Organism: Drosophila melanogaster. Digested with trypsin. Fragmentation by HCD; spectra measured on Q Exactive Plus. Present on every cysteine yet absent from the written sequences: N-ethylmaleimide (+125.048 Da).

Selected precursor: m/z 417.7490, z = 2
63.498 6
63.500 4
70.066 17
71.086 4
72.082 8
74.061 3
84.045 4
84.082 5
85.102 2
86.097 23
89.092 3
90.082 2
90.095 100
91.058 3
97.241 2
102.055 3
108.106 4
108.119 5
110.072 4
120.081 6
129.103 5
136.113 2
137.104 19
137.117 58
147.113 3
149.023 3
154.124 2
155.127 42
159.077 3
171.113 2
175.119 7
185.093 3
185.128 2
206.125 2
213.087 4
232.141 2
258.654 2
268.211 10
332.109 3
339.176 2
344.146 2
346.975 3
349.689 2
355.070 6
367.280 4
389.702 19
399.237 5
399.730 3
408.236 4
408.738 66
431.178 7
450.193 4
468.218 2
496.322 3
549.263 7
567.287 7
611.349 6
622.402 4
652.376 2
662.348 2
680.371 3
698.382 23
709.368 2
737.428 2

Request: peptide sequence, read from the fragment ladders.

Precursor (2+) at m/z 417.7490: neutral mass 833.483 Da.

Stepping through the y ions from the C-terminus, beginning from water plus a proton (19.018):
y1 155.127: +136.109 = K(+8.01)
y2 268.211: +113.084 = L/I
y3 367.280: +99.069 = V
y4 496.322: +129.042 = E
y5 611.349: +115.027 = D
y6 698.382: +87.033 = S
From the final y ion to the whole peptide (MH+): 136.11 = K(+8.01)

b ladder, read from the N-terminal end, beginning with a proton (1.007):
b ion 339.176: +338.169 = a stretch that the mass alone does not identify
b ion 468.218: +129.042 = E
b ion 567.287: +99.069 = V
b ion 680.371: +113.084 = L/I
From the end of the b ladder to the whole peptide (MH+, less water): 136.11 = K(+8.01)

The matched peptide reads K[Label:13C(6)15N(2)]SDEVIK[Label:13C(6)15N(2)] and has a calculated mass of 833.483 Da. Caveat: nothing in these steps tells L from I.

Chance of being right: 99%
What each peak is:
  137.117 y1-H2O+
  155.127 y1+
  698.382 y6+
  86.097 immonium L/I
  268.211 y2+
  72.082 immonium V
  567.287 b5+
  431.178 internal SDEV
  611.349 y5+
  367.280 y3+
  84.045 immonium E-H2O
  332.109 internal SDE
  496.322 y4+
  680.371 b6+
  102.055 immonium E
  344.146 internal DEV
  339.176 b3+
  652.376 a6+
  468.218 b4+